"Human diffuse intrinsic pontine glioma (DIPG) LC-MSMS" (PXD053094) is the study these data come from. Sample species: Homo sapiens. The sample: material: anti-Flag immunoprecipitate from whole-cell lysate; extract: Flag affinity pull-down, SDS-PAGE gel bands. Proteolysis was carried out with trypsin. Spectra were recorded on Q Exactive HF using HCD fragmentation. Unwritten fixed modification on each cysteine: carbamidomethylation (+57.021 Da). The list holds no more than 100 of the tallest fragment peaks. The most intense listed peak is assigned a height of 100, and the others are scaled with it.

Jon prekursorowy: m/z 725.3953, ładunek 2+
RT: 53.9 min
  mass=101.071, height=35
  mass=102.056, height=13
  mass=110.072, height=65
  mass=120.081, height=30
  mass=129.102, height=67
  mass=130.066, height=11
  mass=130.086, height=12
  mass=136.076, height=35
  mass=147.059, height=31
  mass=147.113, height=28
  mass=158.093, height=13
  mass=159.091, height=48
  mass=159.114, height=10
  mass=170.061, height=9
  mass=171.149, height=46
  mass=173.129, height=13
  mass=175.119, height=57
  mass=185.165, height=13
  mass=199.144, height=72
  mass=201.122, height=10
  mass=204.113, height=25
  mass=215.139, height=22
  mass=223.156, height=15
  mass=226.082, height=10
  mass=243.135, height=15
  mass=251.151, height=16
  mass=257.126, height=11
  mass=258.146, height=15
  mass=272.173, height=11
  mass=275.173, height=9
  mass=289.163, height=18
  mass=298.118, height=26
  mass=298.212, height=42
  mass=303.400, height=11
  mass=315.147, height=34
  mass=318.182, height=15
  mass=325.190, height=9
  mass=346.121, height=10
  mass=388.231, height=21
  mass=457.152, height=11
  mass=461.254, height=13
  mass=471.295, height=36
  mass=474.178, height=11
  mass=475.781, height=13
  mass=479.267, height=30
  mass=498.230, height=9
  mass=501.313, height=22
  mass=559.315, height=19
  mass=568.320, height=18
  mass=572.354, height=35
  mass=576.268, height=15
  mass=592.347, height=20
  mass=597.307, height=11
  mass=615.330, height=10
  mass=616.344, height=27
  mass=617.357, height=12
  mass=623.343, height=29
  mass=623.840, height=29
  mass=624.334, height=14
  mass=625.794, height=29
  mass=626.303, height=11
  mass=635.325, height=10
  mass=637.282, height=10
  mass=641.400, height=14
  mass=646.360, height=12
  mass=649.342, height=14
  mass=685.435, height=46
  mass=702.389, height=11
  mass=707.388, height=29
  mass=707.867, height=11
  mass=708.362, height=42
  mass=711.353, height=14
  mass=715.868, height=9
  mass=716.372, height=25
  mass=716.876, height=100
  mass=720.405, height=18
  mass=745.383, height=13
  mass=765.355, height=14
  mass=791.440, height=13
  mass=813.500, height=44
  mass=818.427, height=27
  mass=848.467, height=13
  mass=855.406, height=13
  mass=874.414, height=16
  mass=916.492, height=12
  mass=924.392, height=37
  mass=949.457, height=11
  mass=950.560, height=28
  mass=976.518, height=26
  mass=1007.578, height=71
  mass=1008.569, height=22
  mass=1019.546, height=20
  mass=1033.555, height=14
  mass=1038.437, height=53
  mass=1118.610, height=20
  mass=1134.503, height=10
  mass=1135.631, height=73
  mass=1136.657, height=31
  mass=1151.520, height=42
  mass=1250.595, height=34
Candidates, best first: {"WQQGHQLAIVNR": "99%"}
Calculated mass: 1448.7637 Da | Explained intensity: 38% | Cleavages seen: 10 of 11
Labelled peaks: 716.88 [p-NH3++], 1135.63 [y10], 1007.58 [y9], 110.07 [imm H], 175.12 [y1], 159.09 [imm W], 685.44 [y6], 813.50 [y7], 298.21 [int(LAI)], 572.35 [y5], 101.07 [imm Q], 315.15 [b2], 623.84 [y11-NH3++], 950.56 [y8], 298.12 [b2-NH3], 716.37 [p-H2O++], 501.31 [y4], 388.23 [y3], 1118.61 [y10-NH3], 568.32 [y10++], 289.16 [y2], 765.36 [b6], 158.09 [y1-NH3], 475.78 [y8++], 949.46 [b8], 637.28 [b5]